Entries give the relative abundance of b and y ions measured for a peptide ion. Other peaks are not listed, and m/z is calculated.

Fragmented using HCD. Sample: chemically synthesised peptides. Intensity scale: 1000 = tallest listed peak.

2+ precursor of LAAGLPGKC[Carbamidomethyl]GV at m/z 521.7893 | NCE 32
185.128 190 b2; 256.166 40 b3;
309.157 100 y6(2+); 313.187 180 b4;
335.138 50 y3; 426.271 30 b5;
463.233 50 y4; 520.255 50 y5;
617.308 1000 y6; 730.392 40 y7;
787.413 50 y8; 858.450 100 y9;
929.487 30 y10

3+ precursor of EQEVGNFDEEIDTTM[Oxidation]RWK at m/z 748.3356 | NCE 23
258.108 60 b2; 387.151 30 b3;
486.219 10 b4; 662.814 20 y10(2+);
720.327 60 y11(2+); 793.861 100 y12(2+);
838.424 10 y6; 850.883 90 y13(2+);
879.394 1000 y14(2+); 928.928 270 y15(2+);
993.449 280 y16(2+)

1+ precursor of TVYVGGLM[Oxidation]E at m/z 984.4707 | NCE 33
201.123 390 b2; 295.096 1000 y2;
364.187 520 b3; 408.180 180 y3;
463.255 40 b4; 465.201 70 y4;
522.223 290 y5; 577.298 70 b6;
621.291 180 y6; 690.382 50 b7;
784.355 80 y7

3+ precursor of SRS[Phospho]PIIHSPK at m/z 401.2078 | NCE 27
147.113 200 y1; 234.632 520 y4(2+);
244.166 360 y2; 254.599 30 b4(2+);
291.174 290 y5(2+); 331.198 660 y3;
396.242 30 y7(2+); 411.139 260 b3;
436.213 50 b7(2+); 468.257 1000 y4;
508.192 70 b4; 528.255 20 b9(2+);
581.341 780 y5; 621.276 500 b5;
694.425 50 y6; 734.360 90 b6

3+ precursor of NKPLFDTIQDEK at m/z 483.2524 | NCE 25
147.113 170 y1; 243.145 100 b2;
260.124 30 y4(2+); 276.155 270 y2;
300.679 20 b5(2+); 316.666 100 y5(2+);
358.192 100 b6(2+); 367.190 100 y6(2+);
391.182 200 y3; 408.716 160 b7(2+);
424.703 20 y7(2+); 453.282 390 b4;
519.241 1000 y4; 529.287 10 b9(2+);
600.350 120 b5; 603.306 120 y10(2+);
632.325 480 y5; 667.354 50 y11(2+);
715.377 190 b6; 733.373 430 y6;
816.425 330 b7; 848.400 390 y7;
929.509 30 b8; 995.468 40 y8

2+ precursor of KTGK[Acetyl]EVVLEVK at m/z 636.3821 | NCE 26
147.113 410 y1; 230.150 110 b2;
246.181 900 y2; 375.224 130 y3;
392.732 40 b7(2+); 449.274 50 b8(2+);
457.277 60 b4; 488.308 180 y4;
493.300 20 y8(2+); 513.795 110 b9(2+);
563.329 60 b10(2+); 572.335 130 y10(2+);
586.320 70 b5; 587.376 110 y5;
685.388 130 b6; 686.445 100 y6;
784.456 300 b7; 815.487 180 y7;
897.540 240 b8; 985.593 30 y8;
1026.583 1000 b9; 1042.614 420 y9;
1125.651 420 b10; 1143.662 640 y10

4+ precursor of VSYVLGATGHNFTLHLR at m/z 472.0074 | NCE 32
175.119 190 y1; 187.108 220 b2;
213.135 60 y3(2+); 269.677 30 y4(2+);
288.203 150 y2; 320.200 10 y5(2+);
350.171 220 b3; 365.533 20 y9(3+);
399.216 20 y10(3+); 422.895 10 y11(3+);
425.262 310 y3; 441.902 60 y12(3+);
479.597 60 y13(3+); 519.286 200 y8(2+);
538.346 160 y4; 547.796 140 y9(2+);
598.320 220 y10(2+); 633.839 150 y11(2+);
639.394 230 y5; 662.349 1000 y12(2+);
718.891 790 y13(2+); 768.426 230 y14(2+);
786.462 230 y6; 900.505 240 y7;
1037.564 60 y8; 1094.585 70 y9;
1195.633 20 y10

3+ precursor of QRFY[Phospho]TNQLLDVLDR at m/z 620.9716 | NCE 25
175.119 40 y1; 285.167 10 b2;
290.146 50 y2; 338.136 10 b4(2+);
365.708 50 y6(2+); 403.230 150 y3;
422.250 30 y7(2+); 445.681 120 b6(2+);
486.280 20 y8(2+); 502.298 190 y4;
509.711 620 b7(2+); 566.253 230 b8(2+);
617.325 830 y5; 622.795 50 b9(2+);
675.265 20 b4; 680.308 70 b10(2+);
729.842 10 b11(2+); 730.409 1000 y6;
776.313 30 b5; 843.493 260 y7;
890.356 50 b6; 971.552 30 y8;
1018.414 150 b7; 1131.498 40 b8

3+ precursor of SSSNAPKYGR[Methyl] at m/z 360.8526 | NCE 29
175.071 120 b2; 189.135 160 y1;
246.156 130 y2; 269.161 20 y4(2+);
317.687 470 y5(2+); 353.206 180 y6(2+);
409.219 360 y3; 410.227 140 y7(2+);
453.743 330 y8(2+); 497.259 280 y9(2+);
537.314 160 y4; 634.367 1000 y5;
705.404 150 y6